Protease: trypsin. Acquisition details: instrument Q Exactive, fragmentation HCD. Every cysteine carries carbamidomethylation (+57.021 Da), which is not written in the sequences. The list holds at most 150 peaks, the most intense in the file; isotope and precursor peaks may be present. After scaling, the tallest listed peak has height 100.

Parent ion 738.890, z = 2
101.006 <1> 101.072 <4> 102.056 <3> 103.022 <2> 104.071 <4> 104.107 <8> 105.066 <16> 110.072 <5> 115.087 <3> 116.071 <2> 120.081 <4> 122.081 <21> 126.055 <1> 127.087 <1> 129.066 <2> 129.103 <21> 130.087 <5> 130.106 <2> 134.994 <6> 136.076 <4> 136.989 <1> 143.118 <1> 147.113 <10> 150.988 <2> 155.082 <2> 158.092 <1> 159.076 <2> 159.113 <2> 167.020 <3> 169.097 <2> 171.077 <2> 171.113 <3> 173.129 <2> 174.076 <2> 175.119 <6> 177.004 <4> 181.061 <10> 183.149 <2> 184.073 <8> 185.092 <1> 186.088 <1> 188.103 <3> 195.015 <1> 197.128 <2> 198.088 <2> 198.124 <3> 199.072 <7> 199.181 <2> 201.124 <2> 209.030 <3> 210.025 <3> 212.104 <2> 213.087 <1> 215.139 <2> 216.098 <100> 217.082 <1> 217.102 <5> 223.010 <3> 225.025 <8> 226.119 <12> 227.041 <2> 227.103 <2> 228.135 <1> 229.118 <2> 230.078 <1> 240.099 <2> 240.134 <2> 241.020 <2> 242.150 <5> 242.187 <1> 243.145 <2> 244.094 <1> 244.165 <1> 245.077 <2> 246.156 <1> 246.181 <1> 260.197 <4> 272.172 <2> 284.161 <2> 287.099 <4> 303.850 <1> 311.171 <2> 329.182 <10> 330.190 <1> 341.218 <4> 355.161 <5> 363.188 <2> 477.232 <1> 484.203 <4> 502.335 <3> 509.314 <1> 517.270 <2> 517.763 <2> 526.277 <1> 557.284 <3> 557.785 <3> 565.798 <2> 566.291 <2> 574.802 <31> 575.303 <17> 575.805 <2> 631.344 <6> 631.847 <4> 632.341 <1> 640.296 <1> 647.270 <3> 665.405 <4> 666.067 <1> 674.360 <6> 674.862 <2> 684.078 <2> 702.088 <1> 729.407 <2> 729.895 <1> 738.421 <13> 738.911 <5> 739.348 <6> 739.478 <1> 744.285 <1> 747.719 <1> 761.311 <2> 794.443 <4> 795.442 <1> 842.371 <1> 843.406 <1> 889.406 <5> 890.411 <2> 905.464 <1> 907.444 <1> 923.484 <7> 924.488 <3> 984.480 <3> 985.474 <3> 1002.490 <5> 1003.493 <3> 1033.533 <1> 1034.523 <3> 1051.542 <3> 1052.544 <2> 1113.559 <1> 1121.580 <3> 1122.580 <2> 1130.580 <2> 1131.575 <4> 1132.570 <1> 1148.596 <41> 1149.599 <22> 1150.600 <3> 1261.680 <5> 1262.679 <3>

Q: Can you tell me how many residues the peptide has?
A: It contains 12 residues.

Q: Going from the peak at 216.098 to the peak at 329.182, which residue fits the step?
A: The residue matching the gap of 113.084 is leucine or isoleucine (L/I), residue mass 113.084.

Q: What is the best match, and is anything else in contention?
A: SQLPQEEYNKLK
Est. probability: 99%

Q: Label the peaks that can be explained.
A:
| m/z | ion |
|---|---|
| 101.072 | immonium Q |
| 102.056 | immonium E |
| 129.103 | y1-18 |
| 130.087 | y1-17 |
| 130.106 | y1-18 13C |
| 136.076 | immonium Y |
| 147.113 | y1 |
| 188.103 | a2 |
| 198.088 | b2-18 |
| 198.124 | PQ-28 internal |
| 199.072 | b2-17 |
| 216.098 | b2 |
| 217.102 | b2 13C |
| 226.119 | PQ internal |
| 242.150 | QL internal |
| 242.187 | y2-18 |
| 243.145 | NK internal |
| 260.197 | y2 |
| 311.171 | b3-18 |
| 329.182 | b3 |
| 355.161 | PQE internal |
| 484.203 | PQEE internal |
| 502.335 | y4 |
| 517.270 | y8-18^2+ |
| 517.763 | y8-17^2+ |
| 526.277 | y8^2+ |
| 565.798 | y9-18^2+ |
| 566.291 | y9-17^2+ |
| 574.802 | y9^2+ |
| 575.303 | y9^2+ 13C |
| 575.805 | y9^2+ 13C2 |
| 631.344 | y10^2+ |
| 631.847 | y10^2+ 13C |
| 647.270 | PQEEY internal |
| 665.405 | y5 |
| 761.311 | PQEEYN internal |
| 794.443 | y6 |
| 795.442 | y6 13C |
| 923.484 | y7 |
| 924.488 | y7 13C |
| 1033.533 | y8-18 |
| 1034.523 | y8-17 |
| 1051.542 | y8 |
| 1052.544 | y8 13C |
| 1130.580 | y9-18 |
| 1131.575 | y9-17 |
| 1132.570 | y9-17 13C |
| 1148.596 | y9 |
| 1149.599 | y9 13C |
| 1150.600 | y9 13C2 |
| 1261.680 | y10 |
| 1262.679 | y10 13C |

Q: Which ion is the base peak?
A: At m/z 216.098 the ion is b2, which denotes the first 2 residues (SQ), charge 1+.

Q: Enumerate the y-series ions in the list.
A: y1, y2, y4, y5, y6, y7, y8, y9 and y10.

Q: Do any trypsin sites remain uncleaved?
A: The missed-cleavage count is 1, with no cut after K10.

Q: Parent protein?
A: Uncharacterized protein (BOX15_Mlig008834g2, A0A267DLM2), residues 585 to 596 (other genes whose proteins hold it: 2).